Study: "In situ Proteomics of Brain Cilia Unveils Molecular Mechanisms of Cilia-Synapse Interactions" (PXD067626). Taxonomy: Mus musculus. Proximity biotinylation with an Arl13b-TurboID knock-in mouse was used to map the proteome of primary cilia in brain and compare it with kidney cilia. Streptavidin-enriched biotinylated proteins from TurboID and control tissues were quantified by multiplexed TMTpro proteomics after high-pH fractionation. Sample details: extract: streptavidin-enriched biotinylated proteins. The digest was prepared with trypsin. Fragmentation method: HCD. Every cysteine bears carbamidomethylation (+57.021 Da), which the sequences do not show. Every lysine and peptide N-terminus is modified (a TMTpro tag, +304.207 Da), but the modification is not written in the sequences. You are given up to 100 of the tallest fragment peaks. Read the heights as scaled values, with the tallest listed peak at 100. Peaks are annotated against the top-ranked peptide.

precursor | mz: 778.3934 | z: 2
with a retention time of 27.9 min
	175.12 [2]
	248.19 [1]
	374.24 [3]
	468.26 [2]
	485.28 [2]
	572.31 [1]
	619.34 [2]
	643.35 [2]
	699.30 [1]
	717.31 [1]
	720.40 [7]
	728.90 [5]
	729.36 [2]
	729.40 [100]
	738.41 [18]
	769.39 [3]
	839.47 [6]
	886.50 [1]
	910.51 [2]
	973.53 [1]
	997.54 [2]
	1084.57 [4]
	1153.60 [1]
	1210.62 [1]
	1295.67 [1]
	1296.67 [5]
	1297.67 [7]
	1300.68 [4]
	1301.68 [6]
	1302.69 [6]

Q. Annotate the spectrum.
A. y1 +R at 175.12 | y4 +PNV at 485.28 | y5 +S at 572.31 | y6 +A at 643.35 | y8 +PV at 839.47 | y9 +A at 910.51 | y10 +S at 997.54 | y11 +S at 1084.57 | b4 at 717.31 | y4-NH3 at 468.26 | b4-H3PO4 at 619.34 | b4-H2O at 699.30 | b7-H3PO4 at 886.50 | b8-H3PO4 at 973.53 | precursor-H3PO4++ at 729.40 | precursor-H2O++ at 769.39

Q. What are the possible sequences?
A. S(ph)SSAPVASPNVR, probability 0.98

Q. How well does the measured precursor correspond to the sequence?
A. The deviation from the calculated m/z of 778.3937 is -0.3 ppm.

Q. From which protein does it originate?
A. Pyruvate carboxylase, mitochondrial (Pc, Q05920), residues 19 to 30; it is shared, with other genes numbering 1.